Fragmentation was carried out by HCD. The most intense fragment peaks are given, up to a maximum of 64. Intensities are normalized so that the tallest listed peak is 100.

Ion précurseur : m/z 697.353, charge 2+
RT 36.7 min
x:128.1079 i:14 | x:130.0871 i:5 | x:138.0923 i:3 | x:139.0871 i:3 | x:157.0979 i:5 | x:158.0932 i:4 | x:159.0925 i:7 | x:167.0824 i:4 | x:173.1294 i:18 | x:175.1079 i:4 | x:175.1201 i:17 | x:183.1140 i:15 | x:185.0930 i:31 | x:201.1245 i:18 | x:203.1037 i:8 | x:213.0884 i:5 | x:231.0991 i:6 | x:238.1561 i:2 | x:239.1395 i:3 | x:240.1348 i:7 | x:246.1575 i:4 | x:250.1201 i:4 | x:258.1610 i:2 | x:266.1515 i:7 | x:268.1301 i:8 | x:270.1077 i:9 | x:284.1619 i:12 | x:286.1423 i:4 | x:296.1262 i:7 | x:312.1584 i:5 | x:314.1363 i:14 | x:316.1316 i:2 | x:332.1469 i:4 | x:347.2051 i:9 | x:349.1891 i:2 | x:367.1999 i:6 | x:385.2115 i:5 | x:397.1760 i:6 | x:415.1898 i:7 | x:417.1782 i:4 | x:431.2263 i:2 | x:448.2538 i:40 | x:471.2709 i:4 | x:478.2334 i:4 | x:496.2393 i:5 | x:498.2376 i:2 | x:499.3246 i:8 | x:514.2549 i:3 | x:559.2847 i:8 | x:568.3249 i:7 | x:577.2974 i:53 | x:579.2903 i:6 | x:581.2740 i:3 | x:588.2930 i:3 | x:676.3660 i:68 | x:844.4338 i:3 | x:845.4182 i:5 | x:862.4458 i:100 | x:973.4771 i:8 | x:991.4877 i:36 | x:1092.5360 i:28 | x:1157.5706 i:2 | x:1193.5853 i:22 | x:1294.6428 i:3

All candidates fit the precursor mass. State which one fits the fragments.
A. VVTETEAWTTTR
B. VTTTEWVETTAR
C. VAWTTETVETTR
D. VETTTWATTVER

B, which is VTTTEWVETTAR. Matched b and y ions per candidate: 2 for A, 12 for B, 3 for C and 5 for D.

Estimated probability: 99%
Peak identities:
- y1-NH3, 158.0932
- W immonium, 159.0925
- a2, 173.1294
- TT-CO internal, 175.1079
- y1, 175.1201
- b2-H2O, 183.1140
- TT-H2O internal, 185.0930
- b2, 201.1245
- TT internal, 203.1037
- TE-H2O internal, 213.0884
- TE internal, 231.0991
- y2, 246.1575
- b3-H2O, 284.1619
- TTE-H2O internal, 314.1363
- EW internal, 316.1316
- TTE internal, 332.1469
- y3, 347.2051
- b4-H2O, 385.2115
- TEW internal, 417.1782
- y4-NH3, 431.2263
- y4, 448.2538
- b5-H2O, 514.2549
- y5-H2O, 559.2847
- y5, 577.2974
- y10-H2O++, 588.2930
- y6, 676.3660
- y7-H2O, 844.4338
- y7-NH3, 845.4182
- y7, 862.4458
- y8-H2O, 973.4771
- y8, 991.4877
- y9, 1092.5360
- y10, 1193.5853
- y11, 1294.6428